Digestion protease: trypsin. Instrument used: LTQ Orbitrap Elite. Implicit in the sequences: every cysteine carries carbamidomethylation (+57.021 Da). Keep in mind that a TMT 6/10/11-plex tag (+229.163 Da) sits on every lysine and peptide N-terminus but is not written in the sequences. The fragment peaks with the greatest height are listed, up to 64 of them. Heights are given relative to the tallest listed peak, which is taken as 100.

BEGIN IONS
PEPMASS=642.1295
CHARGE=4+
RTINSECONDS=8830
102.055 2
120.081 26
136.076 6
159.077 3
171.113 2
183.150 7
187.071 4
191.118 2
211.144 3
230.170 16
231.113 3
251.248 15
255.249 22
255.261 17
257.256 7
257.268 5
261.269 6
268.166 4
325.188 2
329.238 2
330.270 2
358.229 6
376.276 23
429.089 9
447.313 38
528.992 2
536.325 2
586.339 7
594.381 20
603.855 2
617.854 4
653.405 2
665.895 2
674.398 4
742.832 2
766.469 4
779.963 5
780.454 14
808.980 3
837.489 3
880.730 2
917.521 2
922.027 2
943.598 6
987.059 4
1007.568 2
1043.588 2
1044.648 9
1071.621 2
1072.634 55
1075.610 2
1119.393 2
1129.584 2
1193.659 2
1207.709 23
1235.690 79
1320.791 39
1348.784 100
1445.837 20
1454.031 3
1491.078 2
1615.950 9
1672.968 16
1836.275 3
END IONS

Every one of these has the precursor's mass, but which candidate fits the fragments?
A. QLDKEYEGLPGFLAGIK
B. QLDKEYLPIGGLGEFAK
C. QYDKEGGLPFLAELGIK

Answer: B (QLDKEYLPIGGLGEFAK). b and y ions matched to peaks: 7 for A, 17 for B and 2 for C.

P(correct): 0.99
Ion assignments: 102.055 is imm. E, 120.081 is imm. F, 136.076 is imm. Y, 159.077 is GE-28 internal, 171.113 is IG internal, 183.150 is LP-28 internal, 187.071 is GE internal, 211.144 is LP internal, 230.170 is intact tag, 268.166 is PIG internal, 325.188 is PIGG internal, 358.229 is b1, 376.276 is y1, 447.313 is y2, 586.339 is b3, 594.381 is y3, 665.895 is y11(2+), 779.963 is b9(2+), 780.454 is y5, 922.027 is b13(2+), 943.598 is b4, 1007.568 is y8, 1044.648 is a5, 1072.634 is b5, 1207.709 is a6, 1235.690 is b6, 1320.791 is a7, 1348.784 is b7, 1445.837 is b8, 1615.950 is b10, 1672.968 is b11